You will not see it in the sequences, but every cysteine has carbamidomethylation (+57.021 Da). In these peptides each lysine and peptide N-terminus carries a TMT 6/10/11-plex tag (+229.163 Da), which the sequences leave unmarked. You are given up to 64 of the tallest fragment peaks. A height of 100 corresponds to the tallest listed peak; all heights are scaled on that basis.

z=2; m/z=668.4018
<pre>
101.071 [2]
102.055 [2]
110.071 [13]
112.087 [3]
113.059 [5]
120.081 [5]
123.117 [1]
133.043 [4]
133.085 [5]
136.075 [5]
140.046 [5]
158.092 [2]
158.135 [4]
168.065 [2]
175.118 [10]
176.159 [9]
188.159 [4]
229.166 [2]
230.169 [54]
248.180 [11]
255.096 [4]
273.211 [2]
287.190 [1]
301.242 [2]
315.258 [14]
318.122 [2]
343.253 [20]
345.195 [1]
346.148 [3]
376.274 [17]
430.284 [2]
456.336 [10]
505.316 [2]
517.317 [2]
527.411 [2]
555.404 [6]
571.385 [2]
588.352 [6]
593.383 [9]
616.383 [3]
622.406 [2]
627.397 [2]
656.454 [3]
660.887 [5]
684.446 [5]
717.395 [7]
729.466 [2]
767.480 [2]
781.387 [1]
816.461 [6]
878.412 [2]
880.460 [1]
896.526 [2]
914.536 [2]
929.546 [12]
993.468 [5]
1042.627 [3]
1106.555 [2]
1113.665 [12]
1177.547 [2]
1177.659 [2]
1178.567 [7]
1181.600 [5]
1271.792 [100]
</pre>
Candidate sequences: {"ILVEM(ox)EK": 0.65, "LLVEM(ox)EK": 0.30}
I/L variants: identical fragment masses.
Neutral mass: 1334.789 Da
Peak annotations under the best match:
* 102.055 = immonium E
* 230.169 = tag ion
* 315.258 = a1+
* 343.253 = b1+
* 376.274 = y1+
* 456.336 = b2+
* 505.316 = y2+
* 527.411 = a3+
* 555.404 = b3+
* 588.352 = y3-CH4SO+
* 656.454 = a4+
* 684.446 = b4+
* 717.395 = y4-CH4SO+
* 767.480 = b5-CH4SO+
* 781.387 = y4+
* 816.461 = y5-CH4SO+
* 880.460 = y5+
* 896.526 = b6-CH4SO+
* 929.546 = y6-CH4SO+

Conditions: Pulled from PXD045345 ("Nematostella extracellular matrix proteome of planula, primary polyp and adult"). The material is from Nematostella vectensis. Sample conditions: material: decellularized mesoglea (extracellular matrix). Protease: trypsin. MS used: Q Exactive.